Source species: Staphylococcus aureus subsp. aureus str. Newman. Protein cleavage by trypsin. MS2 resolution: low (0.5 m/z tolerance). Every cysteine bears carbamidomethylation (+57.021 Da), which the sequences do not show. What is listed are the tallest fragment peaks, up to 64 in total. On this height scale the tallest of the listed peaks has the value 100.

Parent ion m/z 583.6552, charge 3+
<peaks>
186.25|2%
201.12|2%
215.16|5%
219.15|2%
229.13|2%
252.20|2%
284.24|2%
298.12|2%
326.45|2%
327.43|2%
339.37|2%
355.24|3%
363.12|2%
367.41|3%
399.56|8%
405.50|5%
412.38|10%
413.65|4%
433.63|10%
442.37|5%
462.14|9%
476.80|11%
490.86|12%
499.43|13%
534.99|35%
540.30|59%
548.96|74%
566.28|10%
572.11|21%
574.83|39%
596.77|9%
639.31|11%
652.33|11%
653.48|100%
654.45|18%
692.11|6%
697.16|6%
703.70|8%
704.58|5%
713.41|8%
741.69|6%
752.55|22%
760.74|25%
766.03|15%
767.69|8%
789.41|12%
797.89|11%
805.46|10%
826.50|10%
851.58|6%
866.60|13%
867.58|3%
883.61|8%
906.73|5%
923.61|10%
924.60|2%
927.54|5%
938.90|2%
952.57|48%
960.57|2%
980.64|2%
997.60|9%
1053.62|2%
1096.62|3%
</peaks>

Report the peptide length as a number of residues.
16 residues in total.

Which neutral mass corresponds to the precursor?
Neutral mass = 3 × (m/z − 1.00728) = 1747.944 Da.

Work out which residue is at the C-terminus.
Lysine [K].

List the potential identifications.
AFK(+8)DENLGNVLQSGIK(+8) (confidence 99%)

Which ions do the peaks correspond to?
- 219.15: b2+
- 355.24: b3+
- 412.38: y4+
- 462.14: y9++
- 499.43: b9++
- 540.30: y5+
- 548.96: b10++
- 653.48: y6+
- 654.45: y6+ isotope
- 713.41: b6+
- 741.69: b14++
- 752.55: y7+
- 766.03: y14++
- 797.89: b15++
- 826.50: b7+
- 866.60: y8+
- 867.58: y8+ isotope
- 883.61: b8+
- 923.61: y9+
- 924.60: y9+ isotope
- 997.60: b9+
- 1096.62: b10+